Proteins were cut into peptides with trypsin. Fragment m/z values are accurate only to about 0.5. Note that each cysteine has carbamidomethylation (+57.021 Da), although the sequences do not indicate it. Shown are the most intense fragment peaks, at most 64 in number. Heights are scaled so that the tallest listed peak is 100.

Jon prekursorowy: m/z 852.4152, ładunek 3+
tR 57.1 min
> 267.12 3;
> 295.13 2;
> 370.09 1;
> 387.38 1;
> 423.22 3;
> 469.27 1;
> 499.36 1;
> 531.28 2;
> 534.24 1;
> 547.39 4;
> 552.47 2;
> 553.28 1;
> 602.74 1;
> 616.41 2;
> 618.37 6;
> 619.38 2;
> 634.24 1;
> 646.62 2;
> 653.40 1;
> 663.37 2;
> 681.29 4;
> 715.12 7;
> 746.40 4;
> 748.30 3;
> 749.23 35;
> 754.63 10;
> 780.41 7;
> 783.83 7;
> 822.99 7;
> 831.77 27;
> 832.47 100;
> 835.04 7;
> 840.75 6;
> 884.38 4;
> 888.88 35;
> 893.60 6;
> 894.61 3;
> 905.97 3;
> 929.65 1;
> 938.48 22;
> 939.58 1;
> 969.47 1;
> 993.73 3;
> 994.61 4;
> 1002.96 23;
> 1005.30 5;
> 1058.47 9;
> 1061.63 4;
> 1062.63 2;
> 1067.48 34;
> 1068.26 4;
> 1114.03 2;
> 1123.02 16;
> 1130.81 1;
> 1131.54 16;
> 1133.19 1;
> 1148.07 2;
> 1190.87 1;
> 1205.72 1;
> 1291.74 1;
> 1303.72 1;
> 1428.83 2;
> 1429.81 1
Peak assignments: y_5 547.39; y_6 +A 618.37; y_7 +K 746.40; y_9 +WE 1061.63; y_12(2+) +HTE 715.12; y_15(2+) +IPH 888.88; y_17(2+) +EV 1002.96; y_18(2+) +E 1067.48; y_19(2+) +Q 1131.54; y_19(3+) 754.63; b_3 +FFQ 423.22; b_5 +EE 681.29; b_6 +V 780.41; b_7 +I 893.60; b_16(2+) 1005.30; y_14-H2O(2+) 822.99; y_17-H2O(2+) 993.73; a_2 267.12; y_14(2+) or b_13-H2O(2+) 831.77; y_18-NH3(2+) or y_18-H2O(2+) 1058.47; y_6 iso1 619.38; b_7 iso1 894.61; y_9 iso1 1062.63
Suggested sequence: FFQEEVIPHHTEWEKAGEVSR, secure, 99%
Modified residues: none; Calculated monoisotopic mass: 2554.2241 Da; Mass error: -0.1 ppm; Matched intensity: 47%; Backbone bonds with an ion: 11 of 20; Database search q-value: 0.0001; Order taken from the database: P8-H9, H10-E12, W13-E14, G17-R21